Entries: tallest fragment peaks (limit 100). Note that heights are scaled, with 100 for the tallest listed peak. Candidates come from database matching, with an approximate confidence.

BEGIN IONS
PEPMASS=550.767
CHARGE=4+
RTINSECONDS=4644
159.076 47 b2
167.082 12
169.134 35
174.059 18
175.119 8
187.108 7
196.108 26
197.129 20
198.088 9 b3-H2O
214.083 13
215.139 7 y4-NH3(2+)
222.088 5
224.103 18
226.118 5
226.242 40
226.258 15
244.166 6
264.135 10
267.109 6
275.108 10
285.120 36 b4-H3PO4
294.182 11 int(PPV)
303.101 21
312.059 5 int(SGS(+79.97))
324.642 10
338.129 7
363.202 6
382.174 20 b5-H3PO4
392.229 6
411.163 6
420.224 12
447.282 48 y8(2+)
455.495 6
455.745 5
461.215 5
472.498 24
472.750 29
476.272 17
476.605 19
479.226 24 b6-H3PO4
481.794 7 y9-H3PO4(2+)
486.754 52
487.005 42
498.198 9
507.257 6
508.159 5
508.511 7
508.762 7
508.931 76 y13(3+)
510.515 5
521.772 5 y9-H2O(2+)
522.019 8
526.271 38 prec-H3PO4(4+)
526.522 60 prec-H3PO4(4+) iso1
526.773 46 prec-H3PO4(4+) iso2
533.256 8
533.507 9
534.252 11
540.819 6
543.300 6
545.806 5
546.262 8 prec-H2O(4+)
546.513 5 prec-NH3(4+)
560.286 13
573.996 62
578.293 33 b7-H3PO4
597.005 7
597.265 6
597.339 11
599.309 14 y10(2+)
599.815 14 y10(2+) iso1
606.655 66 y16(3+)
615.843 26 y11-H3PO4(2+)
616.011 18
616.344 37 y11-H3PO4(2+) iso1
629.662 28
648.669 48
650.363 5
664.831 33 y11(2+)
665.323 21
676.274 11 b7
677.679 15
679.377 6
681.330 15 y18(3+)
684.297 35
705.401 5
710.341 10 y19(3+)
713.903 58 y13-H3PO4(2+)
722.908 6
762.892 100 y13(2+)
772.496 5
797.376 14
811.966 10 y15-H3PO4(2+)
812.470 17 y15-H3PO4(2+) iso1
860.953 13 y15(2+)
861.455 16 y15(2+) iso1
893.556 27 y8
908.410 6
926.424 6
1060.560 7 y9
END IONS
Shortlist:
#1 ASGS(+79.97)PPVPVMHS(+79.97)PPRPVTVK (95%)
#2 AS(+79.97)GSPPVPVMHS(+79.97)PPRPVTVK (5%)
Too few site-determining ions to place the modification firmly.
Modified residues: phosphorylation on S4 and phosphorylation on S12
Share of listed intensity explained: 51%
Residues the ladder does not order: G3-S4, P6-V7, P8-V9, P13-K20

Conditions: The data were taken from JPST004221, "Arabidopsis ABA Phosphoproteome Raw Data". The material is from Arabidopsis thaliana. Experimental condition: strain: Col-0; genotype: wild type; material: shoot; treatment: abscisic acid (ABA); dose: 50 µM; time: 90 min; extract: phosphopeptide enrichment (HAMMOC). Enzymatic digestion was performed using trypsin. Mass spectrometer Q Exactive, fragmentation HCD.